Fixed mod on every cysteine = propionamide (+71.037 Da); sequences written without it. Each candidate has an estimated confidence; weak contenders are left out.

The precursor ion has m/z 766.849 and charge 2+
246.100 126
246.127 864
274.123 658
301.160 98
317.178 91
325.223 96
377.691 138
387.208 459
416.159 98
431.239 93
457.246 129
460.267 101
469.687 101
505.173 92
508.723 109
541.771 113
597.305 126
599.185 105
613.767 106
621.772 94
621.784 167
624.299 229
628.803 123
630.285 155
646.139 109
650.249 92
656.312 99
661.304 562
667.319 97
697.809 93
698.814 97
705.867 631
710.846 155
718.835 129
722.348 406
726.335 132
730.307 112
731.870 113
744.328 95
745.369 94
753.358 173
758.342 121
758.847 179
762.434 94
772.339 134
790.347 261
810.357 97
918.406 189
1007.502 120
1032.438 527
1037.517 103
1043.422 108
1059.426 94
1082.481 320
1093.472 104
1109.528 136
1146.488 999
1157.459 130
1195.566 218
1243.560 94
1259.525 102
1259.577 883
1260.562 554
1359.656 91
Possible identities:
* CVINNQEM(+15.99)GFYK: 99%
Calculated mass: 1531.6799 Da
Intensity explained: 42%
Bond coverage: 6 of 11
Protein's organism: Homo sapiens
Precursor neutral mass: 1531.683 Da
Specificity: one end was not made by the enzyme
What each peak is: y9 at 1146.49; y10 at 1259.58; a2 at 246.13; b2 at 274.12; y5 at 661.30; b3 at 387.21; y6 at 790.35; y7 at 918.41; parent-NH3++ isotope at 758.85; y6-H2O at 772.34; y3 at 457.25; y5-CH4SO at 597.31; parent-NH3++ at 758.34; b9-NH3 at 1059.43

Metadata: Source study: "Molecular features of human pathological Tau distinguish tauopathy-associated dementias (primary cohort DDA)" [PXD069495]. Sampled organism(s): Homo sapiens. Experimental condition: material: cerebral cortex; clinical group: chronic traumatic encephalopathy; extract: sarkosyl-insoluble fraction. Digestion: trypsin. Instrument = timsTOF Pro.